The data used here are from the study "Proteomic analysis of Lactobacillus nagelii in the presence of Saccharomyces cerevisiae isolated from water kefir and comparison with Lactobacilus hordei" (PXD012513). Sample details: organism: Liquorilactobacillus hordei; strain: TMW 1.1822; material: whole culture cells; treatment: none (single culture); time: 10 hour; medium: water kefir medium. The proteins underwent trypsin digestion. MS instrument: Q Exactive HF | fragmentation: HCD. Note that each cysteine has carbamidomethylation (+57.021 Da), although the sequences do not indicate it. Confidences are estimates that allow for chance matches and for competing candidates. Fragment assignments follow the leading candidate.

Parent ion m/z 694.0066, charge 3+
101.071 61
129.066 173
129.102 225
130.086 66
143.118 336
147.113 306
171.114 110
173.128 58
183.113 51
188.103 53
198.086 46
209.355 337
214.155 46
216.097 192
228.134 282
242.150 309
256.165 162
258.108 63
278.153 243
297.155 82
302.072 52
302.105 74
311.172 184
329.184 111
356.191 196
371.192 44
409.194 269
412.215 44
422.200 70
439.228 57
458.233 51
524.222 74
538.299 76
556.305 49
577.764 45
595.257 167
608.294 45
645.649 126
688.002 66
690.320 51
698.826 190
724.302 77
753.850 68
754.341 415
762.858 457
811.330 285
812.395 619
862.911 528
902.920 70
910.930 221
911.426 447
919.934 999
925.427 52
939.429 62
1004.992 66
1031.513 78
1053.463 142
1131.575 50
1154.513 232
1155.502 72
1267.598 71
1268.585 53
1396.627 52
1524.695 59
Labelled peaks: 147.113 y1 | 278.153 y2 | 409.194 y3 | 524.222 y4 | 595.257 y5 | 724.302 y6 | 811.330 y7 | 939.429 y8 | 1053.463 y9 | 1154.513 y10 | 577.764 y10 2+ | 1267.598 y11 | 1396.627 y12 | 698.826 y12 2+ | 1524.695 y13 | 762.858 y13 2+ | 812.395 y14 2+ | 862.911 y15 2+ | 919.934 y16 2+ | 1004.992 y18 2+ | 129.066 b2 | 242.150 b3 | 356.191 b4 | 556.305 b6 | 129.102 y1-H2O | 130.086 y1-NH3 | 690.320 y12-NH3 2+ | 753.850 y13-H2O 2+ | 754.341 y13-NH3 2+ | 910.930 y16-H2O 2+ | 911.426 y16-NH3 2+ | 439.228 b5-H2O | 538.299 b6-H2O | 101.071 a2 | 214.155 a3 | 688.002 parent-H2O 3+ | 143.118 internal-GI-CO | 171.114 internal-GI | 188.103 internal-NT-CO | 198.086 internal-NT-H2O | 216.097 internal-NT | 228.134 internal-IN | 258.108 internal-QE | 311.172 internal-INT-H2O | 329.184 internal-INT | 371.192 internal-QEL
Potential peptides:
#1 AGINTVQELTNKSEADMMK (99%)
Formula: C85H146N24O32S2
Monoisotopic mass: 2078.9976 Da
Precursor error: +0.2 ppm
Bond coverage: 18 of 18
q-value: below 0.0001
Order not shown by the fragments: none